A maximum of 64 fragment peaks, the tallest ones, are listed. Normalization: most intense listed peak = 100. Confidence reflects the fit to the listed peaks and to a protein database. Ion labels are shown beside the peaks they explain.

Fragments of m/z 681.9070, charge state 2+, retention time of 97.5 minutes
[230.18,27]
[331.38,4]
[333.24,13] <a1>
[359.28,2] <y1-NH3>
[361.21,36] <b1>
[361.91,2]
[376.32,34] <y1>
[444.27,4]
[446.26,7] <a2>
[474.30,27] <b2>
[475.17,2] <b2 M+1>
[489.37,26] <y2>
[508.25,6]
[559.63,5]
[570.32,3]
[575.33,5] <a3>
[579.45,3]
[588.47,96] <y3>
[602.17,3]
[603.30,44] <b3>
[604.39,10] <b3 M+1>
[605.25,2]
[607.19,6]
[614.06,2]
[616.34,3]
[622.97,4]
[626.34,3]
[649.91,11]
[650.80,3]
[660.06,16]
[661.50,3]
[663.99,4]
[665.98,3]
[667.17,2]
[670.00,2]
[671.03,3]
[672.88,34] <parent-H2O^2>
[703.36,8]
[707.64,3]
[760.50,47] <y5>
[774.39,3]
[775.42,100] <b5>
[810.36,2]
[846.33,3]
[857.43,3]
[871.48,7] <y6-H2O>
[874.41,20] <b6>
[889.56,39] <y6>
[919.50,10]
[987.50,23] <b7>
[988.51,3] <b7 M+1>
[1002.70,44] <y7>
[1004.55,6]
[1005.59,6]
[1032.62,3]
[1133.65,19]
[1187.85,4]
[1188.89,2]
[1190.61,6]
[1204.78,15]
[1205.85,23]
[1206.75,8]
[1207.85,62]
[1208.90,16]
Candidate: [+229.1629]-MIEGDVLK[+229.1629]
Estimated confidence: 0.99
PTMs: a TMT 6/10/11-plex tag on the N-terminus and a TMT 6/10/11-plex tag on K8
Elemental formula: C55[13C]8H109N11[15N]2O17S
Error: +0.0 ppm
Matched intensity: 66%
Backbone bonds with an ion: 6 of 7
Protein: Dynein heavy chain 17 (PAPYR_7802, A0ABQ8UEL3)
Position in protein: 714-721

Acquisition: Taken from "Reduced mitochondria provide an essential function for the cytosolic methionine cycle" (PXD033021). Species: Paratrimastix pyriformis. Recorded for this sample: material: cells; tmt channels: differential centrifugation subcellular fractions (LOPIT). Peptides were generated by digestion with trypsin. Fragmentation was carried out by CID, with Orbitrap Fusion as the instrument. Fragment masses are of low resolution, good to about 0.5 m/z.